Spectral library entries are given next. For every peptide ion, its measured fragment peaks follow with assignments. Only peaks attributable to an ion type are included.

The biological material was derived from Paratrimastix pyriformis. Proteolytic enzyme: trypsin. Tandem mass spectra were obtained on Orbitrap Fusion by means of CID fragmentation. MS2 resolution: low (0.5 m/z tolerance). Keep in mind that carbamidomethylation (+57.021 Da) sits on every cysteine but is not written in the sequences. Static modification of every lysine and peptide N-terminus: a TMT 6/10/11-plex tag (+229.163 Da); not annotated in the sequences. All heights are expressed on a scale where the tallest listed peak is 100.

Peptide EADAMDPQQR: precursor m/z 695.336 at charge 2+
511.28 4 y4-NH3
528.22 95 y4
529.25 9 y4 isotope
545.32 13 b3
686.32 6 precursor-H2O++
845.34 9 y7
846.41 2 y7 isotope
862.37 100 b6
Posterior probability: 99%

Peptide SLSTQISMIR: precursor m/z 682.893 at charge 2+
271.29 7 y2-NH3
288.25 5 y2
289.26 9 a1
317.29 19 b1
402.29 14 a2
430.28 16 b2
489.22 10 a3 or y4-NH3
506.19 12 y4
517.33 17 b3
600.34 5 b4-H2O
602.38 4 y5-NH3
618.26 9 b4
619.30 13 y5
673.86 100 precursor-H2O++
728.39 6 b5-H2O
848.45 18 y7
859.39 31 b6
928.60 14 b7-H2O
935.45 38 y8
946.47 31 b7
1048.66 35 y9
1059.57 15 b8-H2O
1077.49 20 b8
1190.77 28 b9
Posterior probability: 99%

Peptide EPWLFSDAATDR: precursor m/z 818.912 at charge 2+
331.28 16 a1
359.26 41 b1
456.21 3 b2
516.23 2 y5-NH3
533.21 64 y5
534.02 5 y5 isotope
614.32 3 a3
642.34 7 b3
727.38 4 a4
735.26 8 y7
755.37 18 b4
809.82 16 precursor-H2O++
882.33 14 y8
902.50 10 b5
989.51 3 b6
995.52 11 y9
1086.56 2 b7-H2O
1104.72 73 b7
1175.77 5 b8
1181.57 3 y10
1260.73 2 y11-H2O
1278.74 100 y11
1347.71 2 b10
1462.77 24 b11
Posterior probability: 99%

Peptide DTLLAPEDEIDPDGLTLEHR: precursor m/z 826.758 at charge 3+
312.23 11 y2
413.40 15 y7++
441.22 8 y3
471.12 24 y8++
519.40 84 y9++
554.25 9 y4
559.31 9 b3
576.99 15 y10++
633.50 30 y11++
655.31 30 y5
656.49 9 y5 isotope
672.37 35 b4
698.12 9 y12++
715.41 11 a5
743.38 100 b5
744.44 37 b5 isotope
768.39 12 y6
868.81 11 y15++
940.55 7 y8
969.53 7 b7
1037.51 54 y9
1038.65 41 y9 isotope
1084.53 10 b8
1152.70 40 b19++ or y10
1213.70 15 b9
1214.65 13 b9 isotope
1326.76 9 b10
1327.85 7 b10 isotope
1441.81 31 b11
1442.93 35 b11 isotope
Posterior probability: 99%

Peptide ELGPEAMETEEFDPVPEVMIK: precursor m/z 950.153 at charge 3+
360.20 9 y4++
376.29 40 y1
377.24 8 y1 isotope
472.22 9 b2
473.60 100 y6++
489.43 30 y2
490.31 12 y2 isotope
543.95 9 b8++
571.66 73 y8++
594.47 9 b9++
620.35 51 y3
621.41 24 y3 isotope
629.15 17 y9++
649.96 28 b10-H2O++
702.79 14 y10++
719.44 24 y4
720.46 13 y4 isotope
723.77 56 b11++
755.32 12 b5
797.02 22 b12++
826.39 21 b6
827.41 14 b6 isotope
845.58 18 b13-H2O++
854.79 20 b13++
882.25 9 y13++
957.49 16 b7
1086.59 20 b8
1115.47 14 b18++
1141.71 60 y8
1187.64 10 b9
1256.81 26 y9
1316.62 13 b10
1317.66 11 b10 isotope
1592.80 8 b12
1707.85 17 b13
1903.99 13 b15
Posterior probability: 99%

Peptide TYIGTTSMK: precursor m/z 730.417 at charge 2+
303.19 11 a1
331.30 43 b1
376.27 26 y1
476.23 11 b2-H2O
494.36 83 b2
495.30 36 b2 isotope
507.45 26 y2
579.29 23 a3
607.41 74 b3
664.56 33 b4
853.52 100 y6
966.51 48 y7
1129.72 28 y8
Posterior probability: 99%